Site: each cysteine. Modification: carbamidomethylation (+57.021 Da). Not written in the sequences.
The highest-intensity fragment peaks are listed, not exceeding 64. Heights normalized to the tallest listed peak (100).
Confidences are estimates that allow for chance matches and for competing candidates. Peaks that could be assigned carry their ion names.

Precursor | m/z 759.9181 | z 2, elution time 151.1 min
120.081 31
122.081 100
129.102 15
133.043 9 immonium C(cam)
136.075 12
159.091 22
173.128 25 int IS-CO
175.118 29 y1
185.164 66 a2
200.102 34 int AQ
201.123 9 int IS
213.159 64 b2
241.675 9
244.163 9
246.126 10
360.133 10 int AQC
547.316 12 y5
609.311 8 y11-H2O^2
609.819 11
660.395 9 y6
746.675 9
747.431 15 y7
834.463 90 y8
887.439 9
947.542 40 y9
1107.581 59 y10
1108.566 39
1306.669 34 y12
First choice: LVAQCISSLTASLR
Chance of being right: 99%
Alternative assignments: none close
Molecular formula: C64H115N19O21S
Calculated mass: 1517.8236 Da
Matched intensity: 65%
Observed mass: 1517.822 Da

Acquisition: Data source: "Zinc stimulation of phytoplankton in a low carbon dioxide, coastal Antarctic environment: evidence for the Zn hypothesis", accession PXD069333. Conditions of this sample: organism: marine phytoplankton community (marine metagenome); material: seawater particulate biomass on GFF filter; setting: coastal Antarctic surface ocean, shipboard incubation; treatment: iron. The digestion used trypsin. Note that the instrument was Orbitrap Fusion.